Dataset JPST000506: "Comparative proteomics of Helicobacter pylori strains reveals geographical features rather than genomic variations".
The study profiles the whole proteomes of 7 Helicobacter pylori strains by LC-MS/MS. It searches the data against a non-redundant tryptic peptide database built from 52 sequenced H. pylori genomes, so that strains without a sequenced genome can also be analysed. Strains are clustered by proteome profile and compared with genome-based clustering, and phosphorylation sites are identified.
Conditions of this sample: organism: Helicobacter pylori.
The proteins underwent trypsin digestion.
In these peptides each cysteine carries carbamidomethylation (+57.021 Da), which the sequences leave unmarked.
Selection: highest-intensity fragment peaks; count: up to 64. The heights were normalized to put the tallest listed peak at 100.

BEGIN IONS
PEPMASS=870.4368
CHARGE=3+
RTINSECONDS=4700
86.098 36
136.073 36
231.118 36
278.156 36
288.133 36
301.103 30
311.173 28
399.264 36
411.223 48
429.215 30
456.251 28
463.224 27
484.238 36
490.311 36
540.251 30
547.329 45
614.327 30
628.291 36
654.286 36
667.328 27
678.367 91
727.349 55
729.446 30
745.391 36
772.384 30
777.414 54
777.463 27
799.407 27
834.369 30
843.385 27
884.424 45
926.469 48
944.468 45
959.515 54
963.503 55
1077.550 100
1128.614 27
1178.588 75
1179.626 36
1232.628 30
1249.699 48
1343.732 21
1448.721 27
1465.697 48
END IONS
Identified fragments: 1077.55 y(10), 678.37 y(6), 1178.59 y(11), 727.35 b(8)-H2O, 963.50 y(9), 1465.70 y(14), 547.33 y(5), 944.47 b(10), 490.31 y(4), 86.10 L/I immonium, 278.16 y(2)
Best match: AGMTLGDVAQSITDATNGEVMGIVMK (confidence 90%)
Mods: none | Molecular formula: C108H185N29O39S3 | Theoretical neutral mass: 2608.2547 Da | Intensity explained: 36% | Cleavages seen: 9 of 25 | Protein: Flagellar hook-associated protein 2 (fliD, P96786) | Observed mass: 2608.289 Da